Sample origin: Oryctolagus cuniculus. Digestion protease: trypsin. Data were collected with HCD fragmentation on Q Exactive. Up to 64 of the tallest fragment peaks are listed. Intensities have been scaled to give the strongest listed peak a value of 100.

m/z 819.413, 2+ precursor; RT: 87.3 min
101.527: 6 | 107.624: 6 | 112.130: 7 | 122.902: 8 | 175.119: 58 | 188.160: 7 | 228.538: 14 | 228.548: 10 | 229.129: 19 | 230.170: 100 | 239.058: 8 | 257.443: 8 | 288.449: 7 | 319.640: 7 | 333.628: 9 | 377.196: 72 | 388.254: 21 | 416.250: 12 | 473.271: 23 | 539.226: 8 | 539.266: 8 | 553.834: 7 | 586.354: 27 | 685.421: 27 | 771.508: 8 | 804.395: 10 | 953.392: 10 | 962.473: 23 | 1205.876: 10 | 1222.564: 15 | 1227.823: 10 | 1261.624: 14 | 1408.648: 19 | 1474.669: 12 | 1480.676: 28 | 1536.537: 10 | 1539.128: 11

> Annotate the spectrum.
- 175.119: y1 +R
- 377.196: y3 +MA
- 804.395: y8
- 953.392: y9 +C[Methylthio]
- 1222.564: y12 +GLV
- 416.250: b1 +[TMT6plex]-W
- 473.271: b2 +G
- 586.354: b3 +L
- 685.421: b4 +V
- 962.473: b7 +C[Methylthio]AG
- 1261.624: b10 +LAD
- 229.129: y2-NH3
- 388.254: a1
- 230.170: cleaved tag

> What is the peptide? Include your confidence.
[TMT6plex]-WGLVC[Methylthio]AGLADMAR (99%)